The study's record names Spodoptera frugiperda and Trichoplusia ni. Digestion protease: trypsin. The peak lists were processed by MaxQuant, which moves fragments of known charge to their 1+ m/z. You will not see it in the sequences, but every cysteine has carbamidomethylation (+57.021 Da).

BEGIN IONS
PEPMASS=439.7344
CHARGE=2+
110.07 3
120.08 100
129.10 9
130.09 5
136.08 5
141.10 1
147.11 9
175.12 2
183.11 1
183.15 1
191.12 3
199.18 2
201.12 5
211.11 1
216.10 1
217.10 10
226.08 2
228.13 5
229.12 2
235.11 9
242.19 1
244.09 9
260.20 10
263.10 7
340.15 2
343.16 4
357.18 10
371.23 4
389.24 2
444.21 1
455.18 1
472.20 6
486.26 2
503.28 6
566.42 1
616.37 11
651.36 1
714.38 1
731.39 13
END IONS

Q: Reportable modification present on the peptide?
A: The answer is no.

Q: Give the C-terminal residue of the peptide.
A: Residue: lysine (K).

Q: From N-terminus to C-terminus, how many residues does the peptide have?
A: 7 residues long.

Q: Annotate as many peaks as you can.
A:
y1 +K 147.11
y2 +L 260.20
y3 +E 389.24
y4 +N 503.28
y5 +L 616.37
y6 +D 731.39
b2 +FD 263.10
y1-H2O 129.10
y1-NH3 130.09
y2-H2O 242.19
y3-H2O 371.23
y4-NH3 486.26
a2 235.11
int. DL-CO 201.12
int. NE-CO 216.10
int. NE-H2O 226.08
int. LN 228.13
int. DL 229.12
int. NE 244.09
int. DLN 343.16
int. LNE 357.18
int. DLNE 472.20
imm F 120.08

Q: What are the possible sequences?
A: FDLNELK, probability 99%